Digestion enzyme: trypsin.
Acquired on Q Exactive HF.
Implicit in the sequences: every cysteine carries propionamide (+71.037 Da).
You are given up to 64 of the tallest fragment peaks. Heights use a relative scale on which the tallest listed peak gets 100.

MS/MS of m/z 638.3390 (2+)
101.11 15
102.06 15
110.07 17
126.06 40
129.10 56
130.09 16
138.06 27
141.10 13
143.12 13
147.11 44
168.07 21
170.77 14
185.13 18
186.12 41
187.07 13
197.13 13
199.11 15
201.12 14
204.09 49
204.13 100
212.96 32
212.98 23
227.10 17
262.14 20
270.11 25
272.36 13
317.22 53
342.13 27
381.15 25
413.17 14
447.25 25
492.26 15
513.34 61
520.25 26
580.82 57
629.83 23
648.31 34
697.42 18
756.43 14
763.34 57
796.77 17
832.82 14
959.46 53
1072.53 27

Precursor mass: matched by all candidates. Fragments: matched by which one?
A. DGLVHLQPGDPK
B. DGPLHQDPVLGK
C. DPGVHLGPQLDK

DGPLHQDPVLGK, candidate B.

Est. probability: 99%
Peaks accounted for:
110.07: imm. H
129.10: y1-H2O
130.09: y1-NH3
147.11: y1
186.12: y2-H2O
197.13: internal PV
204.13: y2
270.11: b3
317.22: y3
381.15: internal HQD
447.25: y8 2+
492.26: a5
513.34: y5
520.25: b5
580.82: y11 2+
648.31: b6
756.43: y7
763.34: b7
959.46: b9
1072.53: b10